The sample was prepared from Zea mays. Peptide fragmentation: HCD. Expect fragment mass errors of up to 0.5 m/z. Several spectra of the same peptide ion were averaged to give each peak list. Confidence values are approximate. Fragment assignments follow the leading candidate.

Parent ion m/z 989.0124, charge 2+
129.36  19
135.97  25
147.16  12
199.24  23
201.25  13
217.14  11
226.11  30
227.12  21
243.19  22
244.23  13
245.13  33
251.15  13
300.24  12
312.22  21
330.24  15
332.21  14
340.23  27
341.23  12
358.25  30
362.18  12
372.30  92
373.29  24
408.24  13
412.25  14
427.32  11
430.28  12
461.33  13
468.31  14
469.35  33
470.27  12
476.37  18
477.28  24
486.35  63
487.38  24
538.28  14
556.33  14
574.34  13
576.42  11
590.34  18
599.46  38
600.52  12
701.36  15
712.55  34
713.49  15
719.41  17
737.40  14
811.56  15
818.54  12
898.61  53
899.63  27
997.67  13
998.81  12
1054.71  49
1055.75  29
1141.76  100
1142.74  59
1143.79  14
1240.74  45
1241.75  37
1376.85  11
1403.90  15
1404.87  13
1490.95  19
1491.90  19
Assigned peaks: [(147.16, "y1+"), (217.14, "a2+"), (245.13, "b2+"), (330.24, "a3+"), (340.23, "b3-H2O+"), (358.25, "b3+"), (372.30, "y3+"), (373.29, "y3+ isotope"), (468.31, "y4-H2O+"), (469.35, "b4-H2O+ or y4-NH3+"), (486.35, "y4+"), (556.33, "b5-H2O+"), (574.34, "b5+"), (599.46, "y5+"), (600.52, "y5+ isotope"), (712.55, "y6+"), (713.49, "y6+ isotope"), (719.41, "b6-H2O+"), (737.40, "b6+"), (811.56, "y7+"), (818.54, "b7-H2O+"), (898.61, "y8+"), (899.63, "y8+ isotope"), (997.67, "y9+"), (1054.71, "y10+"), (1055.75, "y10+ isotope"), (1141.76, "y11+"), (1142.74, "y11+ isotope"), (1240.74, "y12+"), (1241.75, "y12+ isotope"), (1403.90, "y13+"), (1404.87, "y13+ isotope"), (1490.95, "y14+"), (1491.90, "b14+")]
Call: EDLESYVSGVSVIINPQK
P(correct): 0.99
Also possible: -
Calculated monoisotopic mass: 1976.0102 Da; Explained intensity: 68%; Bond coverage: 15 of 17; Residues whose order the peaks leave open: E1-D2, P16-Q17